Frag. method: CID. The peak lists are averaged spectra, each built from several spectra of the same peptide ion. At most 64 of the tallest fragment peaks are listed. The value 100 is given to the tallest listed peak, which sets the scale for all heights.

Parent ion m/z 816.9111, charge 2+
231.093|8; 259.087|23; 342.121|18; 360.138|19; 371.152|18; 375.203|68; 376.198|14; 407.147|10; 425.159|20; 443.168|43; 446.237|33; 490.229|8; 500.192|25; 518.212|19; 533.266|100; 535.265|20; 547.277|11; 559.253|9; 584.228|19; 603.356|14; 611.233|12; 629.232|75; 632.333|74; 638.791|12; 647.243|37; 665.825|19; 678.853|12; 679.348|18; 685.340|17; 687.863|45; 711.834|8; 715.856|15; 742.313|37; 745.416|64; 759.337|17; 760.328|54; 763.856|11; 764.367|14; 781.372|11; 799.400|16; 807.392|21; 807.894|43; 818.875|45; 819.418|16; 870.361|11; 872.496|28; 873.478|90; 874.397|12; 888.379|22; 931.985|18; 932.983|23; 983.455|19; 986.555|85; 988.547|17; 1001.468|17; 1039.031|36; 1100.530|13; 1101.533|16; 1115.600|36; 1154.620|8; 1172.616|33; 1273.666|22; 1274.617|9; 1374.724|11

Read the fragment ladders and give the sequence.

The uncharged mass of the precursor at m/z 816.9111 (2+) is 1631.808 Da.

Series: y; read from: C-terminus; start: water plus a proton (19.018):
y 375.203: +356.185 = unidentified residues
y 446.237: +71.034 = A
y 533.266: +87.029 = S
y 632.333: +99.067 = V
y 745.416: +113.083 = L/I
y 873.478: +128.062 = Q
y 986.555: +113.077 = L/I
y 1115.600: +129.045 = E
y 1172.616: +57.016 = G
y 1273.666: +101.050 = T
y 1374.724: +101.058 = T
The whole peptide (MH+) lies 258.09 above the last y ion, matching perhaps E + E

The b ladder begins at 1.007 (a proton) and is read from the N-terminus:
b2 259.087: +258.080 = perhaps E + E
b3 360.138: +101.051 = T
b5 518.212: +158.074 = perhaps A + S, or G + T (order unknown)
b6 647.243: +129.031 = E
b7 760.328: +113.085 = L/I
b8 888.379: +128.051 = Q
b9 1001.468: +113.089 = L/I
b10 1100.530: +99.062 = V

That gives <gap 258.080>TTGELQLVSA<gap 356.185>; these steps do not settle the rest. L stands for leucine or isoleucine, which have the same mass.

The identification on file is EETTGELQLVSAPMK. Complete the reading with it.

The gap of 258.080 is EE, calculated 258.085.
The gap of 356.185 is PMK, calculated 356.188.
Peptide mass: 1631.808 Da (calculated).

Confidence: confident, 99%
Peak assignments:
533.266  y(5)
873.478  y(8)
986.555  y(9)
629.232  b(6)-H2O
632.333  y(6)
375.203  y(3)
745.416  y(7)
760.328  b(7)
687.863  y(13) 2+
807.894  precursor-H2O 2+
443.168  b(4)-H2O
742.313  b(7)-H2O
647.243  b(6)
1115.600  y(10)
446.237  y(4)
1172.616  y(11)
500.192  b(5)-H2O
259.087  b(2)
888.379  b(8)
1273.666  y(12)
983.455  b(9)-H2O
360.138  b(3)
518.212  b(5)
342.121  b(3)-H2O
679.348  y(13)-NH3 2+
1001.468  b(9)
1101.533  b(10) iso1
1100.530  b(10)
678.853  y(13)-H2O 2+
1374.724  y(13)
870.361  b(8)-H2O
231.093  a(2)
1154.620  y(11)-H2O